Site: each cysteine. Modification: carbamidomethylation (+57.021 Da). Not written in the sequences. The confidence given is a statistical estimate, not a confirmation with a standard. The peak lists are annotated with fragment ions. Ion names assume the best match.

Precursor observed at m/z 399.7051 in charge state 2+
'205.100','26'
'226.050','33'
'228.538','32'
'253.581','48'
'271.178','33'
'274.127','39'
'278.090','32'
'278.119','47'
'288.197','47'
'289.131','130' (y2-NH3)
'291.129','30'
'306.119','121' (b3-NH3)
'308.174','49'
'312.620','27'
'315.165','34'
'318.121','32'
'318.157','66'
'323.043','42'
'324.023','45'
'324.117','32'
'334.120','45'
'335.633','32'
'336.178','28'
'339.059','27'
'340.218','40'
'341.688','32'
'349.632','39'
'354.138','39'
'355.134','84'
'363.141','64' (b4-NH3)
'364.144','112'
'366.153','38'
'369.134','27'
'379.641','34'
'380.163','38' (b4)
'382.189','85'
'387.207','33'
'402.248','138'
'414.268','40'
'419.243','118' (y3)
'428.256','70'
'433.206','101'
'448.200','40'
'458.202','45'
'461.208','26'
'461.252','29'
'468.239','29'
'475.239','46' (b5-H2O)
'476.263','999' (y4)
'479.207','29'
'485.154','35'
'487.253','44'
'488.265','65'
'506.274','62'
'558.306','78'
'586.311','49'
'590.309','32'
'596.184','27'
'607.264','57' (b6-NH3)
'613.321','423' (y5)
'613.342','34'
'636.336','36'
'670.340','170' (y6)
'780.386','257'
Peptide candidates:
#1 QGHGLMR - 95%
Calculated mass: 797.3966 Da | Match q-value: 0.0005 | Neutral mass: 797.396 Da | Specificity: one end was not made by the enzyme

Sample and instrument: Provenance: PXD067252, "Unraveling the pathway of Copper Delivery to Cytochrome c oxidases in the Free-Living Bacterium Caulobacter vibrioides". Sample from Caulobacter vibrioides NA1000. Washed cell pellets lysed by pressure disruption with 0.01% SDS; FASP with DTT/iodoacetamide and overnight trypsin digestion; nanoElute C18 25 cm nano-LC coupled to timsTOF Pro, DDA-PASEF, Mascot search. The proteins were cleaved with trypsin. The peptides were measured on timsTOF Pro.